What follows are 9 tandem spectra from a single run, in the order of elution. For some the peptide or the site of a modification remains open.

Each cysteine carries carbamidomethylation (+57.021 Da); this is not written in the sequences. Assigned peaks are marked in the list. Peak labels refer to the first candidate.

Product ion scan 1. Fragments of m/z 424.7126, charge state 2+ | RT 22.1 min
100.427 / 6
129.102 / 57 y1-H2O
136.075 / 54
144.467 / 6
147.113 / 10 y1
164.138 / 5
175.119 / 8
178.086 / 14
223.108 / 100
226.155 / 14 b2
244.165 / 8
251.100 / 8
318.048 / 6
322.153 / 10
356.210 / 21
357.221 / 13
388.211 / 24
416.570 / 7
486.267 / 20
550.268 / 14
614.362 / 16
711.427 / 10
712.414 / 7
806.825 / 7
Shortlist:
#1 KPEEM(+15.99)AK (confidence 30%)

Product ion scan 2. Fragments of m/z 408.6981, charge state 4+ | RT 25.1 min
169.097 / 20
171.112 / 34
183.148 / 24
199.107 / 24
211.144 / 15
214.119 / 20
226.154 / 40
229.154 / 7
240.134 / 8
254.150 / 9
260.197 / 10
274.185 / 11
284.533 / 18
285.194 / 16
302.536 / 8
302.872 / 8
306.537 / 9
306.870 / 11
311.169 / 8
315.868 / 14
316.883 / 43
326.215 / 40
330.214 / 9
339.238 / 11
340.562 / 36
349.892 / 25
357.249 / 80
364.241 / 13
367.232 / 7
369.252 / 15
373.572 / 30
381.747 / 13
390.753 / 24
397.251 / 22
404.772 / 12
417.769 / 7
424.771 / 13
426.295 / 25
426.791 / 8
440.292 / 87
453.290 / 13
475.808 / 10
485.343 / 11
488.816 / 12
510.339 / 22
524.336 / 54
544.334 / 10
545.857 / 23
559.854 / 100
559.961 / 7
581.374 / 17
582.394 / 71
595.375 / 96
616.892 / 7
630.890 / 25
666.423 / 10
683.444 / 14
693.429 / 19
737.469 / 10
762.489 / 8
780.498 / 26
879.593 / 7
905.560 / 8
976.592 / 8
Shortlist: no peptide assigned

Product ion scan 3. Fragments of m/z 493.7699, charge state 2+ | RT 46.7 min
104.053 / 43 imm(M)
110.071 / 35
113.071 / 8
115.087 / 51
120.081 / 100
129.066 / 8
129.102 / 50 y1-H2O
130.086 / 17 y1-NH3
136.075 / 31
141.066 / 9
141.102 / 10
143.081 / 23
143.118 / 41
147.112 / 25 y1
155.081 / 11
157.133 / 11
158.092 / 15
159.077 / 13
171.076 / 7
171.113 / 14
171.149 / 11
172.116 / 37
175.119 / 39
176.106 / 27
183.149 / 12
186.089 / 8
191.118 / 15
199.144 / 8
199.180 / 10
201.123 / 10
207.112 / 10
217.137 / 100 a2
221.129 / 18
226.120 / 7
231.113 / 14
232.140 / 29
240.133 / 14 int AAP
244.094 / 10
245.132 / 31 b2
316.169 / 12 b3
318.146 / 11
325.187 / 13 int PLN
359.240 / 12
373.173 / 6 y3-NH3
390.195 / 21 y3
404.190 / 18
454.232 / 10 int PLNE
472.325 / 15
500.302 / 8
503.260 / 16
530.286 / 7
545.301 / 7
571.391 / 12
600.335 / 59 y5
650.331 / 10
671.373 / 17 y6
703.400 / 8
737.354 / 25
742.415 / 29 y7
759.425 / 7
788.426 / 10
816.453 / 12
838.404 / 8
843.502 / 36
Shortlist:
#1 MLAAPLNEK (confidence 80%)
Further peaks fit a co-eluting peptide: AAGGSAVLLAR, 2+, precursor 493.29. Ions: b2 143.08, y1 175.12, y3 359.24, y4 472.33, y5 571.39, y9 843.50

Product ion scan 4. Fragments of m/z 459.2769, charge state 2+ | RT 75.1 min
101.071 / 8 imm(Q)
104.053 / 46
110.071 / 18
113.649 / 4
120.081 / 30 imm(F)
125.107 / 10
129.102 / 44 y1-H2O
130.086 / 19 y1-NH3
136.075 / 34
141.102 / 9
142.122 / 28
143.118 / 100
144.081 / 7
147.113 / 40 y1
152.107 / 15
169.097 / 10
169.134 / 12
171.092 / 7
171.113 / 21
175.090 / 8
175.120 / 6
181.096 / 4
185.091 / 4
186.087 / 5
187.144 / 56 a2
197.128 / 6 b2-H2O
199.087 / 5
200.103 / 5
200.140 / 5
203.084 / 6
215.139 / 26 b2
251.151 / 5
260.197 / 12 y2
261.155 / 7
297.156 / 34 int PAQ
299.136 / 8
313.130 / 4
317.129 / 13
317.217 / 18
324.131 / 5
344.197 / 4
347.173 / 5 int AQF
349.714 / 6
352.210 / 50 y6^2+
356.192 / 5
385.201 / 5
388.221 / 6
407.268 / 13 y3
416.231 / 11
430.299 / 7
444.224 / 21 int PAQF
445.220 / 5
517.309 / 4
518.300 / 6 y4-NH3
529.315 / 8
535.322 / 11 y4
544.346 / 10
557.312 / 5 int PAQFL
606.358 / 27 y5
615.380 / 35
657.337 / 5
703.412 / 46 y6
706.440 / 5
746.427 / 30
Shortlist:
#1 LTPAQFLK (confidence 98%)
Chemical formula: C44H72N10O11
Calculated mass: 916.5382 Da
Protein: DNA-3-methyladenine glycosylase II (Rmet_1086, Q1LPF4)

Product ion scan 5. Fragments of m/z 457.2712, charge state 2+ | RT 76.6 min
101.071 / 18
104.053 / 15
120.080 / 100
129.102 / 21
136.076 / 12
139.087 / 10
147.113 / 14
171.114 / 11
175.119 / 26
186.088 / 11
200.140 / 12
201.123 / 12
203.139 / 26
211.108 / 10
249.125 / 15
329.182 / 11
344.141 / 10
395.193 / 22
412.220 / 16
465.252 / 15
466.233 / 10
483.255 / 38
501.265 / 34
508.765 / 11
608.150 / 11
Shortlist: unidentified

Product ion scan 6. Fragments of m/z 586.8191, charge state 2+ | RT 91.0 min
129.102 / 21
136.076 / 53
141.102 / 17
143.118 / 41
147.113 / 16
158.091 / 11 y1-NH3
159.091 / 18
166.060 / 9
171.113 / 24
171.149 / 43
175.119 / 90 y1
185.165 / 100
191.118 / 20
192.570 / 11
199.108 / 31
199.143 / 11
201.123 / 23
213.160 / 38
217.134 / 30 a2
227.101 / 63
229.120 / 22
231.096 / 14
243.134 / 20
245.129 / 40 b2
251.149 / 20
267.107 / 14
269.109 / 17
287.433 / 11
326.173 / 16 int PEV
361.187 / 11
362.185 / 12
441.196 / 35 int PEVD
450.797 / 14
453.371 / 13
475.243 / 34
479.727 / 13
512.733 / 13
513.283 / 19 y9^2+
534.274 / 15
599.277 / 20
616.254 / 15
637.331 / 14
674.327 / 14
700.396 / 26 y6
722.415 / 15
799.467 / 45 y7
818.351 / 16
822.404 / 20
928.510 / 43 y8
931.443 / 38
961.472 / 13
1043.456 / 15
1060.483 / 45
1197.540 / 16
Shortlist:
#1 FPEVDPLTVR (confidence 90%)
Chemical formula: C54H85N13O16
Calculated mass: 1171.6237 Da
Protein: Fe-S assembly protein IscX (Rmet_1031, Q1LPK9)

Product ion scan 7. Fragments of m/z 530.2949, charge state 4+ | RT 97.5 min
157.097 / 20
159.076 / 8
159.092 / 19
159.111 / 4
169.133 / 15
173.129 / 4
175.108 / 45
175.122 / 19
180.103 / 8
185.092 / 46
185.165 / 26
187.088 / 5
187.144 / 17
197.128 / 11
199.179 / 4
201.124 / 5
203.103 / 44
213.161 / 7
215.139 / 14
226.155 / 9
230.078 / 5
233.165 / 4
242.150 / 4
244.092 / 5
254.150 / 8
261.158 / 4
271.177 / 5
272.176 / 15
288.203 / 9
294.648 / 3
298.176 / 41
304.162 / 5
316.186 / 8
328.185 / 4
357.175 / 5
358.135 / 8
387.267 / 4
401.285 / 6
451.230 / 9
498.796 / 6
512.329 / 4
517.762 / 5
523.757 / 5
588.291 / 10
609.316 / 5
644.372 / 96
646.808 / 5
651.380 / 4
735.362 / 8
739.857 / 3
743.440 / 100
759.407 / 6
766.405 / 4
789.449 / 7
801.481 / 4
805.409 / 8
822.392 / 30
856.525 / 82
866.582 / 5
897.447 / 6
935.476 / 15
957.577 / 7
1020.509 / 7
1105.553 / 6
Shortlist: no confident match
A peptide near this m/z would explain some peaks: TTLVDQLLR, 2+, precursor 529.81. Ions: b2 203.10, y2 288.20, b3 316.19, y3 401.29, y5 644.37, y6 743.44, y7 856.53, y8 957.58

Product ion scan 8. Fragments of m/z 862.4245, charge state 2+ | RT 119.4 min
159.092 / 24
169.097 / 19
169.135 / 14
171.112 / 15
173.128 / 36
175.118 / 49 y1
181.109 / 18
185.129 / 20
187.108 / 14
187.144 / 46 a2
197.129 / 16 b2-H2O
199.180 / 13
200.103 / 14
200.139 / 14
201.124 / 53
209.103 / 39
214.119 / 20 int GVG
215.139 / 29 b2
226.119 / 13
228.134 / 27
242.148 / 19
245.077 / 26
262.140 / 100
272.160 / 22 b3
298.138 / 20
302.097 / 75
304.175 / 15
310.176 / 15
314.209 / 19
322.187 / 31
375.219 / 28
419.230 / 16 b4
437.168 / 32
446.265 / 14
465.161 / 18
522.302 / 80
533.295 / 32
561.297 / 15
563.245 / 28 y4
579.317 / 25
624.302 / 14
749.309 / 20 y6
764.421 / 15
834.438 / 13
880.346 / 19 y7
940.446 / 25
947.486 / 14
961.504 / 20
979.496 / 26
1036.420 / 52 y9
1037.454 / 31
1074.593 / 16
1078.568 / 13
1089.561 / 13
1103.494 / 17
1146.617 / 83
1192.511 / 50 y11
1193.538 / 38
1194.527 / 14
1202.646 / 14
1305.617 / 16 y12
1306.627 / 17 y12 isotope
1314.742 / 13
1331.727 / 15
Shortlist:
#1 TIGFIGVGVMGEPMCR (confidence 90%)
Chemical formula: C74H122N20O21S3
Calculated mass: 1722.8256 Da
Protein: 6-phosphogluconate dehydrogenase, NAD-binding (Rmet_4431, Q1LEY0)

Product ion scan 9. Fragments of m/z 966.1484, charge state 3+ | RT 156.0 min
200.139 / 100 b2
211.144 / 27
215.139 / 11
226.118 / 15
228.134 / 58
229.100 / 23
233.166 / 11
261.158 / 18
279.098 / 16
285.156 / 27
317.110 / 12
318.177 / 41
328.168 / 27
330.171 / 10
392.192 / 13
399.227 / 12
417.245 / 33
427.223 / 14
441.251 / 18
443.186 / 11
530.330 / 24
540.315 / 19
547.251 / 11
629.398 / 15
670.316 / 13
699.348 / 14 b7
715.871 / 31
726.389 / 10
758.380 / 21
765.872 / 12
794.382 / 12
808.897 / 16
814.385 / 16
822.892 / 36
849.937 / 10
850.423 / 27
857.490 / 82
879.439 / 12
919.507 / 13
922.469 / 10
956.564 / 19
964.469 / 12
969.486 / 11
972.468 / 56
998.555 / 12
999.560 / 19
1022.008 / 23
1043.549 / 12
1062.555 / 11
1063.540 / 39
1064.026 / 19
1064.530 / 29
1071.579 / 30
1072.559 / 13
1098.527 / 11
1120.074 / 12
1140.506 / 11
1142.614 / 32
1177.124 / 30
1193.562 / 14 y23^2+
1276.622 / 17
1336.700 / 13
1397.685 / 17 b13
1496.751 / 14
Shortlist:
#1 KAVDPGMWDNLVAGGMPAGSDPLETLVR (confidence 25%)

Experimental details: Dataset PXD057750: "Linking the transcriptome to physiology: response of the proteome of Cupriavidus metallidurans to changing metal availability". The sample was prepared from Cupriavidus metallidurans CH34. Sample details: medium: Tris-buffered mineral salt medium with sodium gluconate. Digestion protease: trypsin. The spectra come from Orbitrap Exploris 480, and fragmentation was by HCD.